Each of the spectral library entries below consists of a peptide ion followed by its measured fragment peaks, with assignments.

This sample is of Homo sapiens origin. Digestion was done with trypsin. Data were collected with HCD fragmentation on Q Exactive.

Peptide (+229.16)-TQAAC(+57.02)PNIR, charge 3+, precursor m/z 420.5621
133.038 1
133.043 31 Imm-C(cam)
139.086 1
146.060 1
149.023 12
156.113 3
158.092 8 y1-NH3
167.081 3
175.119 29 y1
175.156 1
176.159 7
184.108 3 internal PN-CO
188.159 3
200.140 9 internal NI-CO
212.093 1
212.103 29 internal PN
213.069 1
216.145 7
221.137 1
228.134 2 internal NI
230.141 3
230.170 28 tag ion
245.181 1
248.181 26
250.152 4 y4 2+
253.166 1
255.145 1
257.106 3
258.090 4 internal C(+57.02)P
263.191 17
270.192 1 y2-H2O
271.176 8 y2-NH3
280.165 4
281.161 1
287.191 4
288.203 9 y2
303.223 5 a1
313.207 4
321.164 1
321.664 2
325.187 6 internal PNI
330.234 3
331.218 24 b1
340.198 1
343.254 3
345.196 1
348.244 22
362.223 4
368.193 3
372.134 6 internal C(+57.02)PN
376.275 5
385.218 9 y3-NH3
400.276 4
402.246 12 y3
413.214 1
415.250 6
431.281 15 a2
433.296 3
441.266 10 b2-H2O
456.258 1
457.223 1
458.274 3
459.276 94 b2
465.246 4
478.229 1
482.272 15 y4-NH3
485.291 3
485.363 1
499.299 99 y4
499.339 1
502.319 31 a3
512.304 1 b3-H2O
513.287 3 b3-NH3
530.271 2
530.314 100 b3
544.327 1
573.355 10 a4
584.326 1 b4-NH3
585.298 3
601.350 32 b4
642.303 4 y5-NH3
659.330 25 y5
682.324 1
730.365 6 y6
Estimated confidence: secure

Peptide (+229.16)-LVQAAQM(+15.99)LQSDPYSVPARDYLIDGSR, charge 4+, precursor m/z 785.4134
120.081 2
136.076 6 Imm-Y
158.093 9 y1-NH3
169.133 4 internal VP-CO
175.119 21 y1
195.077 5
197.129 8 internal VP
200.104 3 internal QA
212.103 4
230.170 26 tag ion
233.129 6 internal PY-CO
248.181 15
261.123 4 internal PY
280.165 10
285.695 8
301.162 5 y3-H2O
308.173 3
315.260 7 a1
319.173 87 y3
321.213 8
330.145 9 internal PYS-H2O
343.254 19 b1
348.155 6 internal PYS
376.275 12
417.175 3 y4-NH3
429.212 3
434.200 3 y4
442.323 18 b2
457.299 4
459.349 4
470.792 14
496.311 13
504.824 34
518.331 4
518.822 8
527.335 43
545.255 4
555.357 3
558.344 4
568.854 8
570.382 33 b3
574.337 5
582.851 25
598.876 7
613.424 5 a4
623.315 2 y11-NH3 2+
626.787 2
627.753 4
631.828 11 y11 2+
641.419 44 b4
663.396 10
671.324 2
671.657 4
673.406 11
675.366 8
683.880 16
684.461 5 a5
703.388 4
712.456 39 b5
724.875 6 y13 2+
729.479 5
746.395 2
752.917 2
753.421 4
758.462 5
765.154 7
765.403 6
768.411 4
769.406 7 precursor-CH4SO 4+
769.659 23 precursor-CH4SO 4+ isotope
769.911 14 precursor-CH4SO 4+ 2nd isotope
783.428 2
806.411 7 y14 2+
812.520 5 a6
823.430 15 y7
840.424 4
840.514 18 b6
845.927 8 y15-H2O 2+
854.936 100 y15 2+
857.541 12
898.511 4
912.443 2 y16 2+
912.956 3
938.461 7 y8
944.484 6
955.968 13 y17 2+
1011.482 5 y18-NH3 2+
1020.000 2 y18 2+
1077.038 2
1081.536 7
1109.541 4
1148.568 2 y10-NH3
1202.614 3
1245.623 16 y11-NH3
1390.703 22
1441.810 4
1592.764 5
1593.764 5
2868.703 5
2869.256 6
Estimated confidence: probable

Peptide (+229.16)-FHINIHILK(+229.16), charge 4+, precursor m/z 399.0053
120.081 1 Imm-F
143.118 2
146.060 3
147.102 1
151.125 2
155.118 1
157.796 1
158.092 1
163.626 1
167.055 1
173.149 2
174.055 8
175.156 2
178.134 2
183.113 3
187.751 1
188.159 3
192.077 1
199.073 4
199.181 2
200.140 6 internal IN-CO
206.079 1
212.131 1
223.155 18 internal HI-CO
228.134 11 internal IN
230.170 54 tag ion
234.124 3
242.073 1
243.655 26
248.180 11
251.150 11 internal HI
255.532 1
256.071 2
257.652 7 b2 2+
289.598 1
300.196 2
303.175 1
314.195 10 b3 2+
315.259 2
318.716 1
321.863 12
330.157 2
331.255 3
331.861 1
339.198 2
346.223 1
347.182 12
347.228 9
348.167 2
348.704 9
349.243 18 a1
356.718 1
357.218 12
359.249 4 y1-NH3
365.193 10 internal HIN
370.254 4 y4 2+
370.716 2
371.216 82 b4 2+
375.271 2
376.276 100 y1
377.239 44 b1
389.773 2
405.247 3
413.760 10
427.758 11 b5 2+
432.280 2
442.322 2
444.265 2
447.312 3
450.282 3
471.348 2 y2-H2O
473.776 3
478.276 2 internal HINI
482.290 8
486.303 19 a2
488.358 2
489.360 96 y2
496.288 3 b6 2+
513.292 2
514.297 70 b2
528.542 2
602.444 22 y3
627.382 13 b3
693.450 8
713.425 2 a4
739.506 2 y4
741.424 50 b4
826.513 10 a5
836.558 3
854.509 27 b5
1223.393 2
1227.572 2
1234.000 2
Estimated confidence: secure

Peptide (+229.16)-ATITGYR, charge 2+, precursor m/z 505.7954
120.081 4
133.043 2
135.097 1
136.076 25 Imm-Y
142.153 1
149.045 10
151.775 1
153.091 1
155.117 1
158.092 9 y1-NH3
167.055 30
172.859 2
173.149 2
175.119 27 y1
179.297 2
186.153 4
187.144 2
188.159 9
192.644 9
193.097 3
197.128 2
198.889 2
200.067 2
208.151 2
213.087 2
215.139 2
230.170 66 tag ion
245.160 2
248.180 52
263.191 3
273.211 5 a1
287.191 3
288.203 2
299.061 4
301.059 3
301.208 8 b1
321.156 3 y2-NH3
325.123 3
330.233 3
336.873 2
344.976 3
358.227 3
365.238 4
375.555 2
376.275 34
387.256 3
400.985 10
401.983 15
402.255 17 b2
402.963 8
418.995 100
449.739 2
455.620 4
455.956 3
476.816 2
481.276 2
483.783 3
483.973 10
484.307 3
488.948 3
498.628 3
498.964 8
499.299 4
499.773 2
515.338 10 b3
561.353 3
572.359 2
609.336 3 y5
616.386 9 b4
646.392 5
646.890 13
648.395 9
655.400 3 b5-H2O
673.407 14 b5
679.399 3
710.385 3 y6
854.457 27
Estimated confidence: secure

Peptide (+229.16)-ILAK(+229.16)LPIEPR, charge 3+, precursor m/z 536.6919
120.081 27
136.076 5
140.082 6
143.118 3
149.045 8
156.123 3
158.092 7 y1-NH3
159.092 4
167.055 23
173.150 8
175.119 36 y1
183.149 5
186.153 5
188.159 3
211.144 1
212.140 1
223.063 4
225.043 4
229.167 4
230.170 63 tag ion
239.095 9
248.180 49
248.194 1
254.161 6 y2-H2O
255.145 15 y2-NH3
256.193 2
272.156 2
272.171 100 y2
272.187 2
275.139 4
281.050 7
283.030 1
299.061 97
315.260 15 a1
340.186 3 internal PIE
343.254 20 b1
344.976 19
359.028 12
365.239 3
376.276 21
415.036 14
428.822 4
436.783 5
442.319 3
442.819 27 b4 2+
456.338 15 b2
463.308 2
466.217 3
471.312 3
471.347 1
485.364 13
489.360 7
498.860 5
499.362 40 b5 2+
513.333 3
515.329 4
525.893 2
527.375 8 b3
542.385 5 internal LAK(+229.16)
544.401 5
547.888 6 b6 2+
550.339 4
557.285 14
576.867 4 y8 2+
584.398 2
590.432 14
599.241 4
604.431 13 b7 2+
611.350 11 y5
633.411 7 y9 2+
647.389 2
654.955 7
668.951 20 b8 2+
678.368 1
701.522 1
718.463 4
724.434 4 y6
725.974 1
726.470 3
726.976 30
729.519 9
730.509 7
752.522 2
814.605 5
826.367 2
842.602 14
860.406 3
914.622 3
915.617 8
918.633 2
994.645 2
1024.745 2
1052.744 1
1053.749 1
1110.696 5
1181.778 4
1223.778 3
1280.795 4
1297.828 16
1474.848 1
Estimated confidence: secure